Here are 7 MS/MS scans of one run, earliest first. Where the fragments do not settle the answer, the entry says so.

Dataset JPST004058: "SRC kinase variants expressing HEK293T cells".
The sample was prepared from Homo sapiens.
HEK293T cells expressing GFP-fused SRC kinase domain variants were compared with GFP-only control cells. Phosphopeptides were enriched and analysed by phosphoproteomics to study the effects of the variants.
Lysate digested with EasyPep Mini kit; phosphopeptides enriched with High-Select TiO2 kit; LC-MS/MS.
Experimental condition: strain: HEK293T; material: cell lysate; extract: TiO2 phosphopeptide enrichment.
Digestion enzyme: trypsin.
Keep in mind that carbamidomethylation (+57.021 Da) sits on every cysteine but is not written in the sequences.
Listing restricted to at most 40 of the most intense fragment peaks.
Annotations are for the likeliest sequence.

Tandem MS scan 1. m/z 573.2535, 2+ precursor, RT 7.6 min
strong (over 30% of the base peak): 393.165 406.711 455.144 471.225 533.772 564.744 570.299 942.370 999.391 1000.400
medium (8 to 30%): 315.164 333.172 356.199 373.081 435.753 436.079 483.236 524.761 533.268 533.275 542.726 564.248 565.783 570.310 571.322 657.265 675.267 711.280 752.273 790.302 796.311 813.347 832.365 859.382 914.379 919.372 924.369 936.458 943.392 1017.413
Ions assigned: y3 (333.172), y5 (675.267), y6 (790.302), b3 (356.199), b4 (471.225), b5 (570.299), b7 (942.370), b8 (999.391), y3-H2O (315.164), y5-H2O (657.265), b6-NH3 (796.311), b7-H2O (924.369), precursor-H2O^2+ (564.248), precursor-NH3^2+ (564.744), b8 isotope (1000.400)
Assignment: ARQDVY[Phospho]EGK
Chance of being right: 0.99
Mods: phosphorylation on Y6
Explained intensity: 49%
Bond coverage: 6 of 8
Source protein: Centrosomal protein POC5 (POC5, Q8NA72)
Measured neutral mass: 1144.492 Da
Order not shown by the fragments: A1-Q3

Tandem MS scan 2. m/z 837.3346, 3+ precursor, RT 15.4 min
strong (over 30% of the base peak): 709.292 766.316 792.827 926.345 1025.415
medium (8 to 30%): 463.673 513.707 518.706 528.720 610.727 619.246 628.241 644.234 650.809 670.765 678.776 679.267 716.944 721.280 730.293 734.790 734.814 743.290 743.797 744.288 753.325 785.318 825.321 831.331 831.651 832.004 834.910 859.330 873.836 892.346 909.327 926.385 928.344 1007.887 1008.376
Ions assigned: y6 (709.292), y7 (766.316), y8 (926.345), y8^2+ (463.673), y9 (1025.415), b7 (753.325), b12^2+ (628.241), b13^2+ (678.776), b14^2+ (743.290), b15^2+ (792.827), y8-NH3 (909.327), y9-NH3 (1008.376), y17-NH3^2+ (928.344), b10-NH3^2+ (518.706), b12-H2O^2+ (619.246), b17-H2O^2+ (892.346), precursor-H2O^3+ (831.331), precursor-NH3^3+ (831.651), b14^2+ isotope (743.797)
Assignment: HTPNTSDNEGSDTEVCGPNS[Phospho]PSK
Chance of being right: 0.70
Not ruled out: HTPNTSDNEGSDTEVCGPNSPS[Phospho]K, 0.15
Source protein: PDZ domain-containing protein 8 (PDZD8, Q8NEN9)
Measured neutral mass: 2508.982 Da

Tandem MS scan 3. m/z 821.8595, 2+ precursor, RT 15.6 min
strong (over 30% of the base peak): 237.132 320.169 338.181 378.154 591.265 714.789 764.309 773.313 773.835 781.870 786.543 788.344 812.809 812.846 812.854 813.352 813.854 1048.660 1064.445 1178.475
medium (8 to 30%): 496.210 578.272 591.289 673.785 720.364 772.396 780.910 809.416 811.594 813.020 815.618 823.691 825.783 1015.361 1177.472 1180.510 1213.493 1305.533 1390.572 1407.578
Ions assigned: y4 (591.265), y8 (1177.472), y9 (1305.533), b2 (237.132), b3 (338.181), b7 (809.416), b9 (1180.510), b3-H2O (320.169), precursor-H2O^2+ (812.854), precursor-NH3^2+ (813.352), precursor-NH3^2+ isotope (813.854)
Assignment: VHTQETLY[Phospho]QCQR
Chance of being right: 0.98
Mods: phosphorylation on Y8
Explained intensity: 37%
Bond coverage: 6 of 11
Source protein: Zinc finger protein 473 (ZNF473, Q8WTR7)
Measured neutral mass: 1641.704 Da
Order not shown by the fragments: V1-H2, E5-L7, C10-R12

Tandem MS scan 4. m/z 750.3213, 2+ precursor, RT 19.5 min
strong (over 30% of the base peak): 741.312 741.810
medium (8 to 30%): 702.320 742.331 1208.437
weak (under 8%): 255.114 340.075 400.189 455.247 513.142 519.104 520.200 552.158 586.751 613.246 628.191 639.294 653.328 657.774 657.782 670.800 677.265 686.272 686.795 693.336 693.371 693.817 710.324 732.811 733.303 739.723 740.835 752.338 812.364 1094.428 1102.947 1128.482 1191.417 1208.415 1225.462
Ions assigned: y5 (693.371), y10^2+ (657.782), b10 (1225.462), b10^2+ (613.246), b11^2+ (677.265), b4-NH3 (513.142), b10-NH3 (1208.437), precursor-H2O^2+ (741.312), precursor-NH3^2+ (741.810)
Assignment: QGTY[Phospho]GGYFRDQK
Chance of being right: 0.90
Mods: phosphorylation on Y4
Explained intensity: 60%
Bond coverage: 4 of 11
Measured neutral mass: 1498.628 Da
Order not shown by the fragments: Q1-G2, T3-Y7, F8-D10

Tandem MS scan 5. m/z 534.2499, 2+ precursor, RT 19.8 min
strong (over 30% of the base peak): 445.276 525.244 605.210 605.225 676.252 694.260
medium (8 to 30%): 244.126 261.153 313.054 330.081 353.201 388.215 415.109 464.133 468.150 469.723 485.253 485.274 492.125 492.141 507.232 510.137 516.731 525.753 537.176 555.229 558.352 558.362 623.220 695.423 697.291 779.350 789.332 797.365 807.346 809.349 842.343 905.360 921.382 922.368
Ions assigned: y2 (261.153), y4 (445.276), y5 (558.362), y6 (695.423), y7^2+ (469.723), b3 (510.137), b4 (623.220), b5 (694.260), b6 (807.346), b7 (921.382), y2-NH3 (244.126), b3-H2O (492.125), b4-H2O (605.210), b5-H2O (676.252), b6-H2O (789.332), a6 (779.350), precursor-H3PO4^2+ (485.253), precursor-H2O^2+ (525.244)
Assignment: EY[Phospho]HLAINK
Chance of being right: 0.99
Mods: phosphorylation on Y2
Explained intensity: 61%
Bond coverage: 7 of 7
Source protein: Galactose mutarotase (GALM, Q96C23)
Measured neutral mass: 1066.485 Da
Order not shown by the fragments: none

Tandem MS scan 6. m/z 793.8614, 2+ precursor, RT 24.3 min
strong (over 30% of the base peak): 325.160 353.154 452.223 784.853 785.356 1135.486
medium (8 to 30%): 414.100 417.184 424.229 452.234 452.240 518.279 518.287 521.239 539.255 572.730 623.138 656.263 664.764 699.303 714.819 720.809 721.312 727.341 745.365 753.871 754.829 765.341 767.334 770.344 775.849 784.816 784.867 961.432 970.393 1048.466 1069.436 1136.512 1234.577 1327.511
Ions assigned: y4 (518.279), y7 (961.432), y8 (1048.466), y9 (1135.486), y10 (1234.577), y12^2+ (714.819), y13^2+ (765.341), b4 (353.154), b5 (452.223), b6 (539.255), b8 (727.341), b10 (1069.436), b12 (1327.511), b13^2+ (720.809), b6-H2O (521.239), a4 (325.160), a5 (424.229), precursor-H2O^2+ (784.853), precursor-NH3^2+ (785.356), b13^2+ isotope (721.312)
Assignment: GTGHVSSTY[Phospho]VEELK
Chance of being right: 0.99
Mods: phosphorylation on Y9
Explained intensity: 70%
Bond coverage: 10 of 13
Source protein: Serine/threonine-protein phosphatase 4 regulatory subunit 3B (PPP4R3B, Q5MIZ7)
Measured neutral mass: 1585.708 Da
Order not shown by the fragments: G3-H4, Y9-V10

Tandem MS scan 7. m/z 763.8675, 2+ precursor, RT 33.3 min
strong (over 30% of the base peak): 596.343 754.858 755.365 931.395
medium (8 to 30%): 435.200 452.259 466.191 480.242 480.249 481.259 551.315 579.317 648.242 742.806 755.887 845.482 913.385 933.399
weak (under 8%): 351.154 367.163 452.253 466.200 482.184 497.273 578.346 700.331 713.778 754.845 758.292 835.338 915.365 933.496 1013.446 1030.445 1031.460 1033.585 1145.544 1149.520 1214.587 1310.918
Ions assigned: y4 (648.242), y7 (931.395), y7^2+ (466.200), y10 (1214.587), b5 (497.273), b6 (596.343), y7-H2O (913.385), y8-NH3 (1013.446), b4-NH3 (367.163), b5-NH3 (480.249), b6-NH3 (579.317), precursor-H2O^2+ (754.858), precursor-H2O^2+ isotope (755.365)
Assignment: QPSALVPSVTEY[Phospho]R
Chance of being right: 0.90
Mods: phosphorylation on Y12
Explained intensity: 61%
Bond coverage: 4 of 12
Source protein: Myb-related protein B (MYBL2, P10244)
Measured neutral mass: 1525.720 Da
Order not shown by the fragments: Q1-S3, A4-L5, P7-V9, T10-R13